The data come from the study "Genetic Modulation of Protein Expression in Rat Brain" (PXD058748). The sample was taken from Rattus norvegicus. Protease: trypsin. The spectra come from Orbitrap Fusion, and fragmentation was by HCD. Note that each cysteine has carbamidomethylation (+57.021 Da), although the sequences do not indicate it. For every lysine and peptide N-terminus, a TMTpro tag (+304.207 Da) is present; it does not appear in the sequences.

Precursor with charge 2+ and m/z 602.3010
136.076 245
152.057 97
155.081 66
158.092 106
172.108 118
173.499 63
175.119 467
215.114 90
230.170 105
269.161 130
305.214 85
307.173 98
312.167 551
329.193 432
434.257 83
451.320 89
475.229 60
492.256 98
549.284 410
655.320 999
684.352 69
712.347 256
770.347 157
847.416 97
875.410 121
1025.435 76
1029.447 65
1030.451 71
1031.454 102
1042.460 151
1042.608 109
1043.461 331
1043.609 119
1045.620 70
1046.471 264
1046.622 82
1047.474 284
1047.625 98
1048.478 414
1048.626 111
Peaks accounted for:
175.119: y1 +R
329.193: y3 +PG
492.256: y4 +Y
655.320: y5 +Y
770.347: y6 +D
434.257: b1 +E
549.284: b2 +D
712.347: b3 +Y
875.410: b4 +Y
158.092: y1-NH3
215.114: y2-NH3
312.167: y3-NH3
475.229: y4-NH3
684.352: a3
847.416: a4
155.081: internal PG
136.076: imm(Y)
305.214: intact tag
Best hit: EDYYPGR
How sure: 99%
Mass error: -1.5 ppm
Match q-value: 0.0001
Protein: Prickle planar cell polarity protein 2 (Prickle2, A0ABK0LLG8)
Location: 470-476
Organism: Rattus norvegicus
Precursor neutral mass: 1202.587 Da
Stretches of unproven order: P5-G6